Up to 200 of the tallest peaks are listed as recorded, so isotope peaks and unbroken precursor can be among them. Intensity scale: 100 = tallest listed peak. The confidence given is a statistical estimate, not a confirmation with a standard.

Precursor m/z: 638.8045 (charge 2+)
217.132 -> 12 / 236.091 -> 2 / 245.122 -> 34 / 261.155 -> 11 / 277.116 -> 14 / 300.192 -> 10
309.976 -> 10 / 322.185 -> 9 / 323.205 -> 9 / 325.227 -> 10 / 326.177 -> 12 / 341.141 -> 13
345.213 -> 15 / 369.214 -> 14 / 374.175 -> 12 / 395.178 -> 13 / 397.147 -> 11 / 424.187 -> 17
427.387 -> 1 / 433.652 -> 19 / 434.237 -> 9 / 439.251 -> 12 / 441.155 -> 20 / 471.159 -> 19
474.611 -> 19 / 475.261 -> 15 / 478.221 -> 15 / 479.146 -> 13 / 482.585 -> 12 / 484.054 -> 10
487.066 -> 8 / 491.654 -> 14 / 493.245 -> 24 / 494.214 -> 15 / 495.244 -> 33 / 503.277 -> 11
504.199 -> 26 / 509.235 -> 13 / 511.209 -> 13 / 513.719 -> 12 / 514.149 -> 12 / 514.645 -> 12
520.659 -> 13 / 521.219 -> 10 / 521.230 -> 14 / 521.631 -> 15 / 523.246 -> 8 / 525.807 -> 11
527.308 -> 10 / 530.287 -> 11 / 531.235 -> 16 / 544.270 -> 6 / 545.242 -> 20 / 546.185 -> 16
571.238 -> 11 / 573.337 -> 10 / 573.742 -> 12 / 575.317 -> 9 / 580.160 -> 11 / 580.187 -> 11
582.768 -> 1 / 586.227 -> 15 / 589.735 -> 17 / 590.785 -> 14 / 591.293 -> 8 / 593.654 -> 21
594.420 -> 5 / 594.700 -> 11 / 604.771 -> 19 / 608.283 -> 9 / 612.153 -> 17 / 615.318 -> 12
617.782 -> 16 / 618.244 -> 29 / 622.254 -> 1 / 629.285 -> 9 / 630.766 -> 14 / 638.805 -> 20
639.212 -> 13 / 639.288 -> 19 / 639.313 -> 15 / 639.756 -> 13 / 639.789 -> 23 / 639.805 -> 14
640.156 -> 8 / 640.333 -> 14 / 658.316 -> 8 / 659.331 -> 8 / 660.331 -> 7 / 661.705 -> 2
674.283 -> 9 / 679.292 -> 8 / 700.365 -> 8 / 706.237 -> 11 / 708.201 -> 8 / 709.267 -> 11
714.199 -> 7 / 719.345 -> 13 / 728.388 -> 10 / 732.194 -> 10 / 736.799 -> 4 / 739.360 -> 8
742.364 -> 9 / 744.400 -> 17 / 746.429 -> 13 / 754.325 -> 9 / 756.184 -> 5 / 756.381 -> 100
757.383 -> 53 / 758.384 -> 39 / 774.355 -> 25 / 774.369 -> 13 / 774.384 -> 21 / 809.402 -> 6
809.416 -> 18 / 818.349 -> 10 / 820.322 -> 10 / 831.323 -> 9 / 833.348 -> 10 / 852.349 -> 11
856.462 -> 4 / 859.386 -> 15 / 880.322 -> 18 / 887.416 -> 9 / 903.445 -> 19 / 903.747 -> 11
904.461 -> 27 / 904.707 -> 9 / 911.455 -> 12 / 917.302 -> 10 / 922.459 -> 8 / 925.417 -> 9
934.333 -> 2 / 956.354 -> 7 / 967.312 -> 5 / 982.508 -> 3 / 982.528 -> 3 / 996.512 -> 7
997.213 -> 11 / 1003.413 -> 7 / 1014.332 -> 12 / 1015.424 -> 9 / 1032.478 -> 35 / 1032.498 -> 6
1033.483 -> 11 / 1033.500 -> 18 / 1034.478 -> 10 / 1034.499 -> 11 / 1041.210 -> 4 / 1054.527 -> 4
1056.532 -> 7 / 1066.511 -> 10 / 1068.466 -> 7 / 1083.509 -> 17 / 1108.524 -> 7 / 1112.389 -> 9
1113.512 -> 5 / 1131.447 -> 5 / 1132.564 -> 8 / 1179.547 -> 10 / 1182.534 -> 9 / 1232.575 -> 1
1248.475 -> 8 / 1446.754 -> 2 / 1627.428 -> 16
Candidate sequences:
- PFEFPPEAQSK - 0.45
- something else - 0.55
Peak annotations: 756.381 = y7 | 757.383 = y7 iso1 | 758.384 = y7 iso2 | 1032.478 = y9 | 245.122 = b2 | 545.242 = y5-NH3 | 638.805 = prec++ | 903.445 = y8 | 521.230 = b4 | 217.132 = a2 | 374.175 = b3 | 1033.483 = y9 iso1 | 1179.547 = y10 | 1034.478 = y9 iso2 | 739.360 = y7-NH3 | 659.331 = y6 | 544.270 = y5-H2O

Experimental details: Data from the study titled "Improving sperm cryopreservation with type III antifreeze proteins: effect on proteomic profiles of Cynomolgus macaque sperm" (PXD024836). Recorded for this sample: organism: Macaca fascicularis; material: sperm. Digestion: trypsin. The spectra were recorded on timsTOF Pro.